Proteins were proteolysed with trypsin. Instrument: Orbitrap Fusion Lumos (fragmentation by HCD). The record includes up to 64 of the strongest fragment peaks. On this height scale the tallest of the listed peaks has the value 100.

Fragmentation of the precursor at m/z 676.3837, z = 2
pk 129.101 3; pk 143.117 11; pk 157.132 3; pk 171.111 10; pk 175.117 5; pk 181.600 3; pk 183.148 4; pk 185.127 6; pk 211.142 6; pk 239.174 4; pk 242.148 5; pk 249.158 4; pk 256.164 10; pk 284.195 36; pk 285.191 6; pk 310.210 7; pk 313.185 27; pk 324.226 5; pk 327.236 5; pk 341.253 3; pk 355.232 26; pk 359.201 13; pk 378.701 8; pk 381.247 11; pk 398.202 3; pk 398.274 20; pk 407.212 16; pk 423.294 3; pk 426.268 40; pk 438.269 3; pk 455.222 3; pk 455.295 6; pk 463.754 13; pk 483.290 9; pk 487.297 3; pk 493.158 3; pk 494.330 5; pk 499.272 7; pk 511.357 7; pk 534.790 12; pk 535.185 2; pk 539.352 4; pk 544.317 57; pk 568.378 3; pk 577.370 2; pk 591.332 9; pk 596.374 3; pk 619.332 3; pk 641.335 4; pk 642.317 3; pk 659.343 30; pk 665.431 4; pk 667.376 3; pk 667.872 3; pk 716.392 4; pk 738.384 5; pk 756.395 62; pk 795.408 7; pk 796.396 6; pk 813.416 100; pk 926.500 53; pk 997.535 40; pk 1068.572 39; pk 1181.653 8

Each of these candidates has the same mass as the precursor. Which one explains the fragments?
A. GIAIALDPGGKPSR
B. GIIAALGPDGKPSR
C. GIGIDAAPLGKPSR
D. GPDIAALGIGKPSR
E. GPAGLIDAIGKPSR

The answer is B.

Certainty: secure, 99%
Identified fragments: 175.117 = y1, 359.201 = y3, 487.297 = y4, 544.317 = y5, 659.343 = y6, 756.395 = y7, 378.701 = y7^2, 813.416 = y8, 407.212 = y8^2, 926.500 = y9, 463.754 = y9^2, 997.535 = y10, 499.272 = y10^2, 1068.572 = y11, 534.790 = y11^2, 1181.653 = y12, 591.332 = y12^2, 171.111 = b2, 284.195 = b3, 355.232 = b4, 426.268 = b5, 539.352 = b6, 596.374 = b7, 641.335 = y6-H2O, 642.317 = y6-NH3, 738.384 = y7-H2O, 795.408 = y8-H2O, 796.396 = y8-NH3, 143.117 = a2, 327.236 = a4, 398.274 = a5, 511.357 = a6, 568.378 = a7, 667.376 = prec-H2O^2, 667.872 = prec-NH3^2, 157.132 = int(IA-CO), 185.127 = int(IA), 242.148 = int(ALG), 256.164 = int(IAA), 313.185 = int(KPS), 398.202 = int(PDGK)